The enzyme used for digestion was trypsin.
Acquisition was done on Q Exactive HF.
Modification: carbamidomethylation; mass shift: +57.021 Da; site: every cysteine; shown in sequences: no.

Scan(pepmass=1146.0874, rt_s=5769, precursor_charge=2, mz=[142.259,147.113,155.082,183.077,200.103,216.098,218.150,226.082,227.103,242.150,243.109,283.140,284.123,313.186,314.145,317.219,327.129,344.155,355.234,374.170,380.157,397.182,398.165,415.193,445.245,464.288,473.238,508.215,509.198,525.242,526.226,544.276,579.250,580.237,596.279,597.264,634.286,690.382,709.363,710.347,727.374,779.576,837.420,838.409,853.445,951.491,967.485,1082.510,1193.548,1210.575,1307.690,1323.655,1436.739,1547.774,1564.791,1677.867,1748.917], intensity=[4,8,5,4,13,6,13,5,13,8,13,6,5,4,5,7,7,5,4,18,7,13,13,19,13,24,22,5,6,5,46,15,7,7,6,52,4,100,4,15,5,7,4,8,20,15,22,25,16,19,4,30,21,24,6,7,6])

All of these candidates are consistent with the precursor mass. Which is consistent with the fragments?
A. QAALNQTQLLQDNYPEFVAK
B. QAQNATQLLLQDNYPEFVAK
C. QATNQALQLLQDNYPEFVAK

QATNQALQLLQDNYPEFVAK, choice C.

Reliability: 0.99
Peaks accounted for: 147.113 [y1], 183.077 [b2-NH3], 200.103 [b2], 216.098 [int(TN)], 218.150 [y2], 227.103 [int(PE)], 242.150 [int(LQ)], 243.109 [int(NQ)], 283.140 [b3-H2O], 284.123 [b3-NH3], 313.186 [int(QAL)], 314.145 [int(NQA)], 317.219 [y3], 344.155 [int(TNQ)], 355.234 [int(LQL)], 374.170 [int(PEF)], 397.182 [b4-H2O], 398.165 [b4-NH3], 415.193 [b4], 464.288 [y4], 473.238 [int(PEFV)], 525.242 [b5-H2O], 526.226 [b5-NH3], 544.276 [int(PEFVA)], 596.279 [b6-H2O], 597.264 [b6-NH3], 690.382 [y6], 709.363 [b7-H2O], 710.347 [b7-NH3], 727.374 [b7], 837.420 [b8-H2O], 838.409 [b8-NH3], 853.445 [y7], 951.491 [b9-NH3], 967.485 [y8], 1082.510 [y9], 1193.548 [y10-NH3], 1210.575 [y10], 1323.655 [y11], 1436.739 [y12], 1547.774 [y13-NH3], 1564.791 [y13], 1677.867 [y14], 1748.917 [y15]